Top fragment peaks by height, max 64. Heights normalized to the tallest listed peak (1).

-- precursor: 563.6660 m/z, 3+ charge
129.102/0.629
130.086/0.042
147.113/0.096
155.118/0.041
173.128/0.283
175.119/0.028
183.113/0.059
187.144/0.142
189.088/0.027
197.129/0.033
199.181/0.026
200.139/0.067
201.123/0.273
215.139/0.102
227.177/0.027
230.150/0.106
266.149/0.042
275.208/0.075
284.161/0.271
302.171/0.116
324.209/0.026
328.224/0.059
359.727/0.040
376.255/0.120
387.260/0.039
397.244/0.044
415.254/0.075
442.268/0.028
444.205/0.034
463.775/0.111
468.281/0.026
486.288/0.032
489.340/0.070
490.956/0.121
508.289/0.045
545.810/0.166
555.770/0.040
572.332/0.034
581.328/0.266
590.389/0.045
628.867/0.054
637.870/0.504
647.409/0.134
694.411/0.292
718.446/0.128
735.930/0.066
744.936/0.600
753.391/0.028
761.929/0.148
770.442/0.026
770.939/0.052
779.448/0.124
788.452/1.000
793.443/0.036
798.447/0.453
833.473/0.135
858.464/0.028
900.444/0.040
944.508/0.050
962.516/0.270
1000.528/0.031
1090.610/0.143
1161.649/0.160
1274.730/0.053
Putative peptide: ISTLLAKEDAGTITKK
Probability: 0.99
Calculated mass: 1687.9720 Da
Explained intensity: 84%
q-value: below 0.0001
From protein: TPR domain protein (Celly_0800, F0RCF5)
Location: 201-216
Protein's organism: Cellulophaga lytica
Neutral mass: 1687.976 Da
Order taken from the database: none
Peak labels: {"y1-H2O": 129.102, "y1-NH3": 130.086, "y1": 147.113, "a2": 173.128, "b2-H2O": 183.113, "int TL-CO": 187.144, "int ST": 189.088, "int TL-H2O": 197.129, "int LL-CO": 199.181, "int AK": 200.139, "b2": 201.123, "int TL": 215.139, "int LL": 227.177, "int TK": 230.150, "y2": 275.208, "b3-H2O": 284.161, "b3": 302.171, "y6^2+": 324.209, "int TLL": 328.224, "y7^2+": 359.727, "y3": 376.255, "a4": 387.260, "b4-H2O": 397.244, "b4": 415.254, "int LAKE": 442.268, "y4": 489.340, "y10^2+": 545.810, "y11^2+": 581.328, "y5": 590.389, "y12-H2O^2+": 628.867, "y12^2+": 637.870, "y6": 647.409, "y13^2+": 694.411, "y7": 718.446, "y14-H2O^2+": 735.930, "y14^2+": 744.936, "y15-H2O^2+": 779.448, "y15^2+": 788.452, "y8": 833.473, "y9-H2O": 944.508, "y9": 962.516, "y10": 1090.610, "y11": 1161.649, "y12": 1274.730}

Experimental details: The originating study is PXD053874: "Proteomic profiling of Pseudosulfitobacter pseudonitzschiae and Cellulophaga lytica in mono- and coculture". The study's record names Cellulophaga lytica and Pseudosulfitobacter pseudonitzschiae. The sample: material: cells from agar colonies; medium: RMAR agar (1.2% agar). Proteins were digested with trypsin. MS/MS on Orbitrap Exploris 480, fragmentation by HCD.